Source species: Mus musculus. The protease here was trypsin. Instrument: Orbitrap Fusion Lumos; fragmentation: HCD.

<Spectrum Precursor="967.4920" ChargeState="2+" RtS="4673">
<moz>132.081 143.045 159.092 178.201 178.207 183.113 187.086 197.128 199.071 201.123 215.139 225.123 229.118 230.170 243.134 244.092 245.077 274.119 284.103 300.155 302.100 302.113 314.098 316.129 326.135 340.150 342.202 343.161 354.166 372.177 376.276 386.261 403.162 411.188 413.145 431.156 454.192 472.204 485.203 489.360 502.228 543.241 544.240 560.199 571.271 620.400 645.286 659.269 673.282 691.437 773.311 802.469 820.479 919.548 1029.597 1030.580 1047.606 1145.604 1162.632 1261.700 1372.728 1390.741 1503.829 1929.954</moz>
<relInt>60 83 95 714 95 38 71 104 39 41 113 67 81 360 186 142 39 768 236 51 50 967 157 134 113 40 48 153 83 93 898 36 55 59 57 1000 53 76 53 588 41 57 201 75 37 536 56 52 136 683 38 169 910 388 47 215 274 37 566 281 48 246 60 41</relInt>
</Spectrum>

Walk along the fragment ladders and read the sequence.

Precursor: m/z 967.4920; charge: 2+; neutral mass: 1932.969 Da.

The y ions, taken from the C-terminus, build up from water plus a proton (19.018):
y1 376.276: +357.258 = K(+229.16)
y2 489.360: +113.084 = L/I
y3 620.400: +131.040 = M
y4 691.437: +71.037 = A
y5 820.479: +129.042 = E
y6 919.548: +99.069 = V
y7 1047.606: +128.058 = Q
y8 1162.632: +115.026 = D
y9 1261.700: +99.068 = V
y10 1390.741: +129.041 = E
y11 1503.829: +113.088 = L/I
Spacing between the final y ion and MH+: 430.15 = an unread stretch

Take a proton (1.007) as the start and read the b series from the N-terminus:
b2 302.113: +301.106 = a gap consistent with D + W
b3 431.156: +129.043 = E
b4 544.240: +113.084 = L/I
b5 673.282: +129.042 = E

These steps get as far as [301.106 Da]ELEVDQVEAMLK[TMT6plex], leaving the gaps open. Mass does not tell L from I, so L stands for either.

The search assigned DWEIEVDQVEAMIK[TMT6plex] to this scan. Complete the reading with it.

301.106: DW, 301.106 by calculation
Its calculated mass is 1932.971 Da, and the precursor gives 1932.969.

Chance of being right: 99%
Matched peaks: 431.16 b3 | 302.11 b2 | 820.48 y5 | 376.28 y1 | 274.12 a2 | 691.44 y4 | 489.36 y2 | 1162.63 y8 | 620.40 y3 | 919.55 y6 | 230.17 cleaved tag | 1261.70 y9 | 1047.61 y7 | 1390.74 y10 | 284.10 b2-H2O | 1030.58 y7-NH3 | 544.24 b4 | 243.13 internal EI | 802.47 y5-H2O | 343.16 internal VDQ | 244.09 internal DQ | 673.28 b5 | 316.13 internal WE | 215.14 internal EI-CO | 159.09 imm(W) | 372.18 internal EIE | 354.17 internal EIE-H2O | 229.12 internal EV | 472.20 internal EVDQ | 225.12 internal EI-H2O | 1503.83 y11 | 413.15 b3-H2O | 645.29 a5 | 403.16 a3 | 300.16 internal VEA | 342.20 internal IEV | 1372.73 y10-H2O | 1029.60 y7-H2O | 201.12 internal EV-CO | 1145.60 y8-NH3